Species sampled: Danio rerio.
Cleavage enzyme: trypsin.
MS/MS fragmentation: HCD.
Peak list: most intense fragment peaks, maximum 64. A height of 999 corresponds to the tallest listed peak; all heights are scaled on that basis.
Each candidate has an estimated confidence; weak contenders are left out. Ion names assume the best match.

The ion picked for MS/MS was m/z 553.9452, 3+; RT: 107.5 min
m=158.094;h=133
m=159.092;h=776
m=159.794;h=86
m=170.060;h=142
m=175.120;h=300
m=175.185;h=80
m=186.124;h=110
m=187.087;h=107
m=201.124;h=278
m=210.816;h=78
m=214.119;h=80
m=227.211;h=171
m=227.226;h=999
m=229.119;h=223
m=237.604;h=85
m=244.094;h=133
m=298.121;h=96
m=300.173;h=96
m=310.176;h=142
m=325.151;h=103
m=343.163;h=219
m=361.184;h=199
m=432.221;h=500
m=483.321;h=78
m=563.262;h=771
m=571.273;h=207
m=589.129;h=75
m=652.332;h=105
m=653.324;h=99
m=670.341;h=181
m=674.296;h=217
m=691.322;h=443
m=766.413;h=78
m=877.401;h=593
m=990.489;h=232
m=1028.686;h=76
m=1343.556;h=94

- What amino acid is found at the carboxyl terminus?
  Residue: arginine (R).

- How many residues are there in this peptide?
  Peptide length = 14 residues.

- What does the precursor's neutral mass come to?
  Mass (neutral) 1658.814 Da, computed as (m/z − 1.00728) × 3.

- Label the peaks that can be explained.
  Imm-W 159.092 | y5 563.262 | y7 877.401 | y4 432.221 | y6 691.322 | y1 175.120 | a2 201.124 | y8 990.489 | b2 229.119 | int VEN 343.163 | y6-NH3 674.296 | b5 571.273 | y3 361.184 | b6 670.341 | b3-H2O 310.176 | int EN 244.094 | y1-NH3 158.094 | int NV-CO 186.124 | b6-H2O 652.332 | int VEN-H2O 325.151 | int LW 300.173 | int NV 214.119

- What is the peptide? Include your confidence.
  EVVENVLWQMAADR
ID confidence: 99%

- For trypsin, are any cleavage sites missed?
  No site was missed.

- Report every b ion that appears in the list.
  b2, b5 and b6.